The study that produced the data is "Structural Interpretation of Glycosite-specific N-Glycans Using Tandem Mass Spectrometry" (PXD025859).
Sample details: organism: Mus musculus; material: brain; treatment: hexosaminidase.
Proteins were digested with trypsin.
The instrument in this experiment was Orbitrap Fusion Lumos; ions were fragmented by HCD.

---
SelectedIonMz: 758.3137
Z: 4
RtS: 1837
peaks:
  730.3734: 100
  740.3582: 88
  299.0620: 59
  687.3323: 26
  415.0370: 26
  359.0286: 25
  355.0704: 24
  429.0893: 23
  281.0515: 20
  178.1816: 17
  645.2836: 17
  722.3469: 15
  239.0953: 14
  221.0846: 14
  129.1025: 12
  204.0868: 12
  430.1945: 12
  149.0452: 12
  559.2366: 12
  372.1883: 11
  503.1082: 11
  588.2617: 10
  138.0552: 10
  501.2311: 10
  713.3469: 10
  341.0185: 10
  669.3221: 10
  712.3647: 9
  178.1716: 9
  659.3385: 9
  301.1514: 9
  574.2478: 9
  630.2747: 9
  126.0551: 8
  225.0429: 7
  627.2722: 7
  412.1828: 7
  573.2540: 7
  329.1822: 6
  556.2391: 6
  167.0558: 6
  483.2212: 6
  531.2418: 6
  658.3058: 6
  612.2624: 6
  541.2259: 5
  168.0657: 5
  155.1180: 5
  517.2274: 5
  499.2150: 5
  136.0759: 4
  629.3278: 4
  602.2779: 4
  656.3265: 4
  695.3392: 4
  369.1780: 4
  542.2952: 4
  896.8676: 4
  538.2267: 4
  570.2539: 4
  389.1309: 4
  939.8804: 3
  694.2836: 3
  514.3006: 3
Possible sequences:
* KDADVEYDSESSSSGLGHSSDDSSSHGC(cam)K [60%]
Explained peaks: 129.1025 -> y1-H2O+; 136.0759 -> immonium Y; 412.1828 -> b4-H2O+; 430.1945 -> b4+; 501.2311 -> y4+; 570.2539 -> y5-H2O+; 588.2617 -> y5+; 658.3058 -> b6+; 939.8804 -> y19++